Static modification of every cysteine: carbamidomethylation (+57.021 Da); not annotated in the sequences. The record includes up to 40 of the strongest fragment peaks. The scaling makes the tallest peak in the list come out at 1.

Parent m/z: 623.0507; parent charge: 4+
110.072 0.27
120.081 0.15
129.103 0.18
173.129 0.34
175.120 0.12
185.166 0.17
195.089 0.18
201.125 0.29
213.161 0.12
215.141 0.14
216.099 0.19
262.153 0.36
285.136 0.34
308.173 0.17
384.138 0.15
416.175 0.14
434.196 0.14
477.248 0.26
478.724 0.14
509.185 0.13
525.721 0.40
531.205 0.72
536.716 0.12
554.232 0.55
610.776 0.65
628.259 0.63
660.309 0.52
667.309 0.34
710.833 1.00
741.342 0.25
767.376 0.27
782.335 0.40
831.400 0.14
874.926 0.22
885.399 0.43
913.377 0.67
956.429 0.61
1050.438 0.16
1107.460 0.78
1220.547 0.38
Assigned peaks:
ion	m/z
y1 +R	175.120
y2 +S	262.153
y5 +FEE	667.309
y6 +D	782.335
y7 +M	913.377
y8 +H	1050.438
y8^2	525.721
y9 +G	1107.460
y9^2	554.232
y10 +I	1220.547
y10^2	610.776
y11^2 +V	660.309
y12^2 +T	710.833
y13^2 +I	767.376
y15^2 +GA	831.400
y16^2 +S	874.926
b2 +FH	285.136
b3 +M	416.175
b4 +D	531.205
b5 +P	628.259
b6 +L	741.342
b8 +SG	885.399
b9 +A	956.429
b9^2	478.724
b8-18^2	434.196
internal LS-28	173.129
internal VI-28	185.166
internal GH	195.089
internal LS	201.125
internal VI	213.161
internal IT	215.141
internal SGA	216.099
internal IGH	308.173
internal HMD	384.138
imm H	110.072
imm F	120.081
Top hit: FHMDPLSGAITVIGHMDFEESR
Conf.: 99%
Mods: none; Chemical formula: C109H165N29O34S2; Calculated mass: 2488.1515 Da; Precursor mass error: +8.9 ppm; Backbone bonds with an ion: 18 of 21; Observed mass: 2488.174 Da; Order not fixed by the main ion series: F1-H2, F18-E20

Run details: The specimen is from Homo sapiens. Digestion of the proteins employed trypsin. Fragmentation = HCD.